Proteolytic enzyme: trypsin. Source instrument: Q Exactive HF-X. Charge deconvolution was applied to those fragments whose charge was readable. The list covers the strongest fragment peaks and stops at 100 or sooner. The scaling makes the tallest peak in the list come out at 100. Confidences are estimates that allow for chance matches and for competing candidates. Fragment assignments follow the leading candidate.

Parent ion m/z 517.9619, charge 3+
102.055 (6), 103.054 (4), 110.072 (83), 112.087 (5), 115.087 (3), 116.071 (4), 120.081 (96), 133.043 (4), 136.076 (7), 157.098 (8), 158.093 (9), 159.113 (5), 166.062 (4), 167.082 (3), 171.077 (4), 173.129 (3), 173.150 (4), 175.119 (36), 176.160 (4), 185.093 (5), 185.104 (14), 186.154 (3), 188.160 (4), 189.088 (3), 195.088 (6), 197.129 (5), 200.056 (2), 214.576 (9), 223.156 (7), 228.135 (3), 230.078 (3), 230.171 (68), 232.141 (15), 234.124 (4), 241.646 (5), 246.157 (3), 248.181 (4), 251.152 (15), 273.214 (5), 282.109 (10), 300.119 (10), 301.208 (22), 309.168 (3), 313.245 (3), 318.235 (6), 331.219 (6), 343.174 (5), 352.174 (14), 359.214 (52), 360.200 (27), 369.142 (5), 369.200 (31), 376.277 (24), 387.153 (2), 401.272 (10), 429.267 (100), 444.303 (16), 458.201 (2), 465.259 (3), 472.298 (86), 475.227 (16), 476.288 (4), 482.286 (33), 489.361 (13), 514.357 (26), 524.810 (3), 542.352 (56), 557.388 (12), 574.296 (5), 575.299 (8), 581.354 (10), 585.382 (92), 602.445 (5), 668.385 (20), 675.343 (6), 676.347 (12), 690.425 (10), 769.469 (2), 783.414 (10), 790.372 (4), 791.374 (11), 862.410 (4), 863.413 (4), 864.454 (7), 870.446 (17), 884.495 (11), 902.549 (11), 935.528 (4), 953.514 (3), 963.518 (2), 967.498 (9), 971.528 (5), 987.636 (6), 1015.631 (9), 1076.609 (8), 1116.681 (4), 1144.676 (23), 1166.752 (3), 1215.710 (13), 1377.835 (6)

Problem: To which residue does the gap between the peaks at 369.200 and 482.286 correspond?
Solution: Spacing 113.086 -> leucine or isoleucine (L/I), residue mass 113.084.

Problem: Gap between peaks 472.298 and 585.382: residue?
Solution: The interval measures 113.084 and matches leucine or isoleucine (L/I), residue mass 113.084.

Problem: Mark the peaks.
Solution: y1 175.119 | y2 232.141 | y3 369.200 | y3^2+ 185.104 | y4 482.286 | y4^2+ 241.646 | y5 581.354 | y6 668.385 | y7 783.414 | y8 870.446 | y9 967.498 | b1 359.214 | b2 472.298 | b3 585.382 | b5 769.469 | b6 884.495 | b7 971.528 | y1-NH3 158.093 | y3-NH3 352.174 | y4-NH3 465.259 | b7-H2O 953.514 | a1 331.219 | a2 444.303 | a3 557.388 | internal PS-CO 157.098 | internal PS-H2O 167.082 | internal PS 185.093 | internal HG 195.088 | internal LH-CO 223.156 | internal LH 251.152 | internal PSD-H2O 282.109 | internal PSD 300.119 | internal PSDS 387.153 | imm E 102.055 | imm H 110.072 | imm R-NH3 112.087 | tag ion 230.171

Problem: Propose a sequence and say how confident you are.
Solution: [TMT6plex]-ELLPSDSVLHGR
Estimated probability: 0.99